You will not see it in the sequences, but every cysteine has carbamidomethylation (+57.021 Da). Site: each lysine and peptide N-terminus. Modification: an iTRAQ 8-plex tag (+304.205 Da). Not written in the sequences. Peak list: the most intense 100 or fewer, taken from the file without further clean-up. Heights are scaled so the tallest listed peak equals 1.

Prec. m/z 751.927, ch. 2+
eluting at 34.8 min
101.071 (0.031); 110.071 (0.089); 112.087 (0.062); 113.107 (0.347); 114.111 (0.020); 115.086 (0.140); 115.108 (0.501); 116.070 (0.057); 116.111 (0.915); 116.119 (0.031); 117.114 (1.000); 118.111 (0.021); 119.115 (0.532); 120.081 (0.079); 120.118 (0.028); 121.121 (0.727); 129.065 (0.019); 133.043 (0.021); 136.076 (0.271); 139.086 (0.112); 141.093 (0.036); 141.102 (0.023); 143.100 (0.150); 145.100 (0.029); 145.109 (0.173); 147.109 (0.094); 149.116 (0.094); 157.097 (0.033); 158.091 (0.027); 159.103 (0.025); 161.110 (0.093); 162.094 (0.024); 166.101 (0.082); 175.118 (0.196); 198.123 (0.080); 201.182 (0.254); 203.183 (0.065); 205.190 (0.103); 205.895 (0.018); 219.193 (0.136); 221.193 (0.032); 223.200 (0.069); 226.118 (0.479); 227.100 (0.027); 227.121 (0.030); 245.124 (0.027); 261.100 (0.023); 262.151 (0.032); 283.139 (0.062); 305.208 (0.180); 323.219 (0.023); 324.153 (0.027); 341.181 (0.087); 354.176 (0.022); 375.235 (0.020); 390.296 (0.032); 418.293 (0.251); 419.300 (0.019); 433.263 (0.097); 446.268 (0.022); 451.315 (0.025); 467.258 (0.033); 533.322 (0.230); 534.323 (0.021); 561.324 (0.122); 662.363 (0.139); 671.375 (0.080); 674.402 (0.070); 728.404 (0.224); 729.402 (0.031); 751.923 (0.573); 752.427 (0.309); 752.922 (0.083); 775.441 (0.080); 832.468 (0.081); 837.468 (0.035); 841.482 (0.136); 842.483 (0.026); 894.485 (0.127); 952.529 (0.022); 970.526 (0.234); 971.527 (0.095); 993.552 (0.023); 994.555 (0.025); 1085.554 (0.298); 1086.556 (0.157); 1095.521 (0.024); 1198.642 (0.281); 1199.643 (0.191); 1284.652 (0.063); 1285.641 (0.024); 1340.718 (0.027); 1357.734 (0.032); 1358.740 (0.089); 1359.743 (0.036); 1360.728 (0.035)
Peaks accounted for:
175.118,y1+
262.151,y2+
375.235,y3+
446.268,y4+
671.375,y6+
728.404,y7+
841.482,y8+
970.526,y9+
1085.554,y10+
418.293,b1+
533.322,b2+
662.363,b3+
775.441,b4+
832.468,b5+
158.091,y1-NH3+
245.124,y2-NH3+
952.529,y9-H2O+
390.296,a1+
751.923,parent++
283.139,int. GPQ
354.176,int. GPQA
101.071,immonium Q
112.087,immonium R-NH3
305.208,cleaved tag
113.107,reporter ion
114.111,reporter ion
115.108,reporter ion
116.111,reporter ion
116.119,reporter ion
117.114,reporter ion
118.111,reporter ion
119.115,reporter ion
120.118,reporter ion
121.121,reporter ion
419.300,b1+ 13C
534.323,b2+ 13C
729.402,y7+ 13C
752.427,parent++ 13C
752.922,parent++ 13C2
842.483,y8+ 13C
971.527,y9+ 13C
1086.556,y10+ 13C
Hits:
1) IDEIGPQALSR | 0.99
Calculated mass: 1501.8407 Da
Cleavages seen: 9 of 10
Source protein: Beta globin (Q8JH87)
Protein's organism: Ctenopharyngodon idella
Observed mass: 1501.839 Da

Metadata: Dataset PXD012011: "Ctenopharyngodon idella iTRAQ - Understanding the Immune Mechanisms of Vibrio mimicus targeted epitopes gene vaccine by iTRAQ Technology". The sample was sourced from Ctenopharyngodon idella. For digestion, trypsin was used. Instrument | Q Exactive.